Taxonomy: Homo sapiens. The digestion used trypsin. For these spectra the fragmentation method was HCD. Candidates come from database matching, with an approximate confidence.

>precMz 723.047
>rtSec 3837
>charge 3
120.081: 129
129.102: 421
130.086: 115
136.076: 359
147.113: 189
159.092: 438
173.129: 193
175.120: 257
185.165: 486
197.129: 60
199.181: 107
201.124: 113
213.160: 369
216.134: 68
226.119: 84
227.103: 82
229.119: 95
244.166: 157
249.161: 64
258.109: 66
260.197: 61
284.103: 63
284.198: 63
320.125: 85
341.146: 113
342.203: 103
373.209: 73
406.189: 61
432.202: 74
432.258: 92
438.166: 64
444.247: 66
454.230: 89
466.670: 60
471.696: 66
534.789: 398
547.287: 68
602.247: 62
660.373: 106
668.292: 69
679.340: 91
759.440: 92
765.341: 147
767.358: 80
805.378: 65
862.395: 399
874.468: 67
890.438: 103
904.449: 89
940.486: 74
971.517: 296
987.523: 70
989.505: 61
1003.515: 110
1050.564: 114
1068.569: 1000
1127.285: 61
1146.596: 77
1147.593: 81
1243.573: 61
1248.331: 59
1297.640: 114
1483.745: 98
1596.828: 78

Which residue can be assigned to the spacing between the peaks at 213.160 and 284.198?
The match is alanine (A): gap 71.038, residue mass 71.037.

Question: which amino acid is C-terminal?
Lysine, symbol K.

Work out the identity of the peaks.
ion	m/z
y(1)-H2O	129.102
y(1)-NH3	130.086
y(1)	147.113
internal LS-CO	173.129
a(2)	185.165
internal LS	201.124
b(2)	213.160
internal LD	229.119
internal AGE	258.109
b(3)	284.198
y(3)	432.258
y(9)^2	534.789
y(4)	547.287
y(5)	660.373
y(6)	759.440
y(7)	874.468
y(8)	971.517
y(9)-H2O	1050.564
y(9)	1068.569
y(11)	1297.640
y(13)	1483.745
y(14)	1596.828

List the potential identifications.
VLAGETLSVNDPPDVLDRQ(+0.98)K
Conf.: 0.99

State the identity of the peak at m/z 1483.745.
That's y(13) at m/z 1483.745, in other words the last 13 residues (SVNDPPDVLDRQK), charge 1+.